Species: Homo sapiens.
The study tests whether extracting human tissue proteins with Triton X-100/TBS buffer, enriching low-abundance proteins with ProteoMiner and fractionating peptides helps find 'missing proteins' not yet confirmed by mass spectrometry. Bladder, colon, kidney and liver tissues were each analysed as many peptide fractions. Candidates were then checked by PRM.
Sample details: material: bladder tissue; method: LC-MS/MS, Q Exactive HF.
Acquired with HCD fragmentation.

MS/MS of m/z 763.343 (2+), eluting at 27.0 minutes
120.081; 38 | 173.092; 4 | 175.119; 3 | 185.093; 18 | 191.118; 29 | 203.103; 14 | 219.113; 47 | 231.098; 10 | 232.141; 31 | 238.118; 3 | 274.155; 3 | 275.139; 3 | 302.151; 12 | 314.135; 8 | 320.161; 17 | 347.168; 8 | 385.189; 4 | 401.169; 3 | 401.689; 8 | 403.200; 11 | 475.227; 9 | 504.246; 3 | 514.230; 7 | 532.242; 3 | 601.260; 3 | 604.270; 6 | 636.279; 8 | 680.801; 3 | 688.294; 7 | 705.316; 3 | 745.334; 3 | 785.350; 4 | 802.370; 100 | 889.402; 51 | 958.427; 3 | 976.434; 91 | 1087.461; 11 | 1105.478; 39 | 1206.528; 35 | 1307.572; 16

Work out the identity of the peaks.
175.119 y1 +R; 232.141 y2 +G; 347.168 y3 +D; 475.227 y4 +Q; 604.270 y5 +E; 705.316 y6 +T; 802.370 y7 +P; 401.689 y7 2+; 889.402 y8 +S; 976.434 y9 +S; 1105.478 y10 +E; 1206.528 y11 +T; 1307.572 y12 +T; 219.113 b2 +FA; 320.161 b3 +T; 688.294 y6-NH3; 785.350 y7-NH3; 958.427 y9-H2O; 1087.461 y10-H2O; 680.801 y13-H2O 2+; 302.151 b3-H2O; 403.200 b4-H2O; 532.242 b5-H2O; 191.118 a2; 173.092 int(AT); 185.093 int(SP); 203.103 int(TT); 231.098 int(TE); 401.169 int(ESSP); 120.081 imm. F

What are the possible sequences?
FATTESSPTEQDGR (99%)